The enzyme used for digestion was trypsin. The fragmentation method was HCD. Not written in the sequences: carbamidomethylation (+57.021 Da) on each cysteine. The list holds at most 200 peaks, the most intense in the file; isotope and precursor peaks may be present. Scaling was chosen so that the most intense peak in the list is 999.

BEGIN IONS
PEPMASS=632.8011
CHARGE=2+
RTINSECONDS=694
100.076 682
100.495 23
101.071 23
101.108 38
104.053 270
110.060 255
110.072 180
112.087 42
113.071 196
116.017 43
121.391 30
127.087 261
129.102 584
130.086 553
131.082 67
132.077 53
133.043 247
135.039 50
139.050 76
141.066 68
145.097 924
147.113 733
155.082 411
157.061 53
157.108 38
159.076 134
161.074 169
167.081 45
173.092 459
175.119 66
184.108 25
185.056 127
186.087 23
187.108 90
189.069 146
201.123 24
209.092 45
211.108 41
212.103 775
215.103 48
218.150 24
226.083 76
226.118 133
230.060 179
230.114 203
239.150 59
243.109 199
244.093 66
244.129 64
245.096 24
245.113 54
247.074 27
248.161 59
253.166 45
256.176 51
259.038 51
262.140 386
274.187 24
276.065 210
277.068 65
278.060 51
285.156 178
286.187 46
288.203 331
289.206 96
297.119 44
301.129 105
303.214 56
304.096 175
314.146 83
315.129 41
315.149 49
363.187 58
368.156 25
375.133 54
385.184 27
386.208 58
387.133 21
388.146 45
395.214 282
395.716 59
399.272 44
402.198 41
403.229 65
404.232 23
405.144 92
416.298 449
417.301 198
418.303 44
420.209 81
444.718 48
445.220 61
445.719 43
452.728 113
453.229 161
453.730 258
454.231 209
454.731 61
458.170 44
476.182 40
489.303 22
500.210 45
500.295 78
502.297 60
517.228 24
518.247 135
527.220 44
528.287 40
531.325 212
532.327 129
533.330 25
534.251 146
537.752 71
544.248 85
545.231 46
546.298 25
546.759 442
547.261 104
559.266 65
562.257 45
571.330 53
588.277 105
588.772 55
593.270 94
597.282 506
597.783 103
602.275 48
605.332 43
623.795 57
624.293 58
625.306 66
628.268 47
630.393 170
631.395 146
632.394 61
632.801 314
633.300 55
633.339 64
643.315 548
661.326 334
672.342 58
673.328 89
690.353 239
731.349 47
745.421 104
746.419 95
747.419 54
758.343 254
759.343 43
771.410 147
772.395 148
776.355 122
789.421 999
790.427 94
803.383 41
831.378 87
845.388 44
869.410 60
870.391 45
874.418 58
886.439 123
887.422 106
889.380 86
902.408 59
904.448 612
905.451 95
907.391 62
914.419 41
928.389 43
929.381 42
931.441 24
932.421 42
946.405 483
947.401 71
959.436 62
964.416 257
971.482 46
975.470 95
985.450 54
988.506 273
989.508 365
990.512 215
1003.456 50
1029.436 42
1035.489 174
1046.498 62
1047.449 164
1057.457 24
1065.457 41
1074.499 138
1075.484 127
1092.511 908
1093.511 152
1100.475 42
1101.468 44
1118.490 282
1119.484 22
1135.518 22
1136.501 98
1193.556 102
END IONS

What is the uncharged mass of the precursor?
M = (m/z − 1.00728) × 2 = 1263.588 Da.

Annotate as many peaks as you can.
[(147.113, "y(1) +K"), (262.140, "y(2) +D"), (363.187, "y(3) +T"), (420.209, "y(4) +G"), (534.251, "y(5) +N"), (690.353, "y(6) +R"), (789.421, "y(7) +V"), (395.214, "y(7)(2+)"), (904.448, "y(8) +D"), (452.728, "y(8)(2+)"), (1035.489, "y(9) +M"), (518.247, "y(9)(2+)"), (1092.511, "y(10) +G"), (546.759, "y(10)(2+)"), (1193.556, "y(11) +T"), (597.282, "y(11)(2+)"), (173.092, "b(2) +AT"), (230.114, "b(3) +G"), (476.182, "b(5) +MD"), (731.349, "b(7) +VR"), (845.388, "b(8) +N"), (902.408, "b(9) +G"), (1003.456, "b(10) +T"), (1118.490, "b(11) +D"), (129.102, "y(1)-18"), (130.086, "y(1)-17"), (244.129, "y(2)-18"), (245.113, "y(2)-17"), (402.198, "y(4)-18"), (517.228, "y(5)-17"), (672.342, "y(6)-18"), (673.328, "y(6)-17"), (771.410, "y(7)-18"), (772.395, "y(7)-17"), (386.208, "y(7)-18(2+)"), (886.439, "y(8)-18"), (887.422, "y(8)-17"), (1074.499, "y(10)-18"), (1075.484, "y(10)-17"), (537.752, "y(10)-18(2+)"), (588.277, "y(11)-18(2+)"), (155.082, "b(2)-18"), (212.103, "b(3)-18"), (458.170, "b(5)-18"), (985.450, "b(10)-18"), (1100.475, "b(11)-18"), (1101.468, "b(11)-17"), (145.097, "a(2)"), (874.418, "a(9)"), (975.470, "a(10)"), (623.795, "parent-18(2+)"), (624.293, "parent-17(2+)"), (632.801, "parent(2+)"), (131.082, "int TG-28"), (141.066, "int TG-18"), (159.076, "int TG"), (161.074, "int GM-28"), (187.108, "int DV-28"), (189.069, "int GM"), (215.103, "int DV"), (247.074, "int MD"), (256.176, "int VR"), (304.096, "int GMD"), (388.146, "int NGTD"), (405.144, "int TGMD"), (101.108, "imm. K"), (104.053, "imm. M"), (112.087, "imm. R-17"), (395.716, "y(7)(2+)+i"), (547.261, "y(10)(2+)+i"), (597.783, "y(11)(2+)+i"), (633.300, "parent(2+)+i"), (790.427, "y(7)+i"), (905.451, "y(8)+i"), (1093.511, "y(10)+i"), (1119.484, "b(11)+i")]

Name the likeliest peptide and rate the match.
- ATGMDVRNGTDK, very strong

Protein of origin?
Caspase-7 (Casp7, P97864), residues 81 to 92.